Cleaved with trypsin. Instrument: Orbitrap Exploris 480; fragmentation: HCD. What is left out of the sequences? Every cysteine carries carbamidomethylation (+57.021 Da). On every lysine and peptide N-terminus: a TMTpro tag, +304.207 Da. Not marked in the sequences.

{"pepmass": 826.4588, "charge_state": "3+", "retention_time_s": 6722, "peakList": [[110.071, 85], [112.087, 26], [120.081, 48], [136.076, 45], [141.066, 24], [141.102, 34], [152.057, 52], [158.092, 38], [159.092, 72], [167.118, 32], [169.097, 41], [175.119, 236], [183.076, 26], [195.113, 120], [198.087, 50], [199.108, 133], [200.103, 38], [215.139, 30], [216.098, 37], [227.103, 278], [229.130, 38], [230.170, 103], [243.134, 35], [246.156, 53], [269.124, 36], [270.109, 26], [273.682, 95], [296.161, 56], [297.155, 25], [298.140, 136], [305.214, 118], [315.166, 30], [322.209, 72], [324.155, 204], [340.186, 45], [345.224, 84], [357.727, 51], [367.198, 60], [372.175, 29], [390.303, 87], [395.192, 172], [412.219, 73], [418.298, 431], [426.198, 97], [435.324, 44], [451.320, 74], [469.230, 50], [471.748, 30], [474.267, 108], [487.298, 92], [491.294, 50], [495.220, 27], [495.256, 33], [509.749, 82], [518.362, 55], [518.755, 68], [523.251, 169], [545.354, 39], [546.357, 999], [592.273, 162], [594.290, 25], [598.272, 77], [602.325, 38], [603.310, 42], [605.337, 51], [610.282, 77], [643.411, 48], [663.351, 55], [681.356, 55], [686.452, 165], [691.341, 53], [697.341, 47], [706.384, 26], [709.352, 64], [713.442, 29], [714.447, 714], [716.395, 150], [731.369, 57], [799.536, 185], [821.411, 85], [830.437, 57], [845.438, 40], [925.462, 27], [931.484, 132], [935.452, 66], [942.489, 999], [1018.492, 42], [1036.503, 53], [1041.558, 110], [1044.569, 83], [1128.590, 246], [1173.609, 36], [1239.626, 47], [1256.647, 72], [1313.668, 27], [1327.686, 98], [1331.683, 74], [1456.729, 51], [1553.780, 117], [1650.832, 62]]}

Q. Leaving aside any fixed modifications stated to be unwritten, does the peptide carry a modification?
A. None.

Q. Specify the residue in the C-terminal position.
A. R, arginine.

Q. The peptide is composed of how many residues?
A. The peptide has 20 residues.

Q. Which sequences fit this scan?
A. LQPALPPEAQSVPELEEVAR - very strong

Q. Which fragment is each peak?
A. 112.09 is imm(R-NH3); 141.10 is PA-CO internal; 158.09 is y1-NH3; 167.12 is PP-CO internal; 169.10 is PA internal; 175.12 is y1; 195.11 is PP internal; 198.09 is QS-H2O internal; 199.11 is PE-CO internal; 200.10 is AQ internal; 215.14 is EL-CO internal; 216.10 is QS internal; 227.10 is PE internal; 229.13 is y2-NH3; 243.13 is EL internal; 246.16 is y2; 297.16 is QPA internal; 298.14 is PEA internal; 305.21 is tag ion; 315.17 is QSV internal; 324.16 is PPE internal; 340.19 is PEL internal; 345.22 is y3; 372.18 is ELE internal; 390.30 is a1; 395.19 is PPEA internal; 412.22 is QSVP internal; 418.30 is b1; 426.20 is PEAQ internal; 469.23 is PELE internal; 471.75 is y8 2+; 474.27 is y4; 518.36 is a2; 523.25 is PPEAQ internal; 546.36 is b2; 598.27 is PELEE internal; 603.31 is y5; 610.28 is PPEAQS internal; 643.41 is b3; 686.45 is a4; 697.34 is PELEEV internal; 714.45 is b4; 716.40 is y6; 845.44 is y7; 925.46 is y8-NH3; 942.49 is y8; 1041.56 is y9; 1128.59 is y10; 1239.63 is y11-NH3; 1256.65 is y11; 1327.69 is y12; 1456.73 is y13; 1553.78 is y14; 1650.83 is y15
Further peaks fit a co-eluting peptide: WNTDNTLGTEITVEDQLAR, 3+, precursor 827.42. Ions: 487.30 is y4; 602.33 is y5; 605.34 is b2; 706.38 is b3; 731.37 is y6; 821.41 is b4; 830.44 is y7; 931.48 is y8; 935.45 is b5; 1036.50 is b6; 1044.57 is y9; 1173.61 is y10; 1331.68 is y12